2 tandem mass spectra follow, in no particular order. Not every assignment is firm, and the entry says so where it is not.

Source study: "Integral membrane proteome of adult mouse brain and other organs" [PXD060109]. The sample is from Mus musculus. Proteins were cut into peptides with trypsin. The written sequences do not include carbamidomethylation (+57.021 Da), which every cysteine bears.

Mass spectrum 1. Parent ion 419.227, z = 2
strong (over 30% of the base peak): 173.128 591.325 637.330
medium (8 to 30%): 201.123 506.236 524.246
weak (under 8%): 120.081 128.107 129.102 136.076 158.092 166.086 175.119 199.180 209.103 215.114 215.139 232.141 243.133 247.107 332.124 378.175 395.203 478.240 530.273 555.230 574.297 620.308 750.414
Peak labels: imm(Y) at 136.076, y1-NH3 at 158.092, a2 at 173.128, y1 at 175.119, b2 at 201.123, y2-NH3 at 215.114, LT[Formyl]-CO internal at 215.139, y2 at 232.141, LT[Formyl] internal at 243.133, y3-NH3 at 378.175, y3 at 395.203, y4-H2O at 506.236, y4 at 524.246, y5-NH3 at 620.308, y5 at 637.330, y6 at 750.414
Leading candidate: SLLT[Formyl]YGR (0.90)
PTMs: formylation on T4; Calculated mass: 836.4392 Da; Order not fixed by the main ion series: none

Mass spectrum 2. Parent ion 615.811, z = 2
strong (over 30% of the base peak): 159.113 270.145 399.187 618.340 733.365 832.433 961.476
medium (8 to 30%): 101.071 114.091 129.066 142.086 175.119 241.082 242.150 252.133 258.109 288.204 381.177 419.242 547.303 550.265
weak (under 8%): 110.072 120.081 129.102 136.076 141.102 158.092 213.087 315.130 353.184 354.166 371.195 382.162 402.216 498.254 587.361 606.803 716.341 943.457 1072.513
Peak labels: imm(Q) at 101.071, a1 at 114.091, b1 at 142.086, y1-NH3 at 158.092, y1 at 175.119, a2 at 242.150, b2-H2O at 252.133, QE internal at 258.109, b2 at 270.145, y2 at 288.204, DAQ internal at 315.130, a3 at 371.195, b3-H2O at 381.177, b3-NH3 at 382.162, b3 at 399.187, y3-NH3 at 402.216, y3 at 419.242, b4 at 498.254, y4 at 547.303, parent-H2O++ at 606.803, y5 at 618.340, y6-NH3 at 716.341, y6 at 733.365, y7 at 832.433, y8-H2O at 943.457, y8 at 961.476, y9-NH3 at 1072.513
Leading candidate: [Formyl]-IQEVDAQMLR (0.80)